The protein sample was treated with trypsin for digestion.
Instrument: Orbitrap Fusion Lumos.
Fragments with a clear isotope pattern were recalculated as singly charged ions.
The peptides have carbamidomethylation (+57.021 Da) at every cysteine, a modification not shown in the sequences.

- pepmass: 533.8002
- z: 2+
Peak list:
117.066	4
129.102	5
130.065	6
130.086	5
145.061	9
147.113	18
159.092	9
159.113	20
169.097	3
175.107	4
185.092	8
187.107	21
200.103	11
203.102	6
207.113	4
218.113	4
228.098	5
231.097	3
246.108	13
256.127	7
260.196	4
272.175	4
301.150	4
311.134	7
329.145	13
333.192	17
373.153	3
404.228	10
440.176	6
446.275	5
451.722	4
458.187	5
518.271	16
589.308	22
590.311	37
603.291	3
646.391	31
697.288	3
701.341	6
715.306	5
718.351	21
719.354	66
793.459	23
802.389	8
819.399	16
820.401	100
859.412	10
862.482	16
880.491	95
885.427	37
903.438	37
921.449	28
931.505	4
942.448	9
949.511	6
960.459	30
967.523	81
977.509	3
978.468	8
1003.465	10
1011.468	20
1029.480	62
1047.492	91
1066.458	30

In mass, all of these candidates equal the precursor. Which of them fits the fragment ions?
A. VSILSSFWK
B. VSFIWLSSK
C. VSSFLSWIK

The answer is C.

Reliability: 99%
Ion assignments:
  129.102 y1-H2O
  130.086 y1-NH3
  147.113 y1
  159.092 imm W
  159.113 a2
  169.097 b2-H2O
  187.107 b2
  256.127 b3-H2O
  260.196 y2
  446.275 y3
  646.391 y5
  793.459 y6
  862.482 y7-H2O
  880.491 y7
  949.511 y8-H2O
  967.523 y8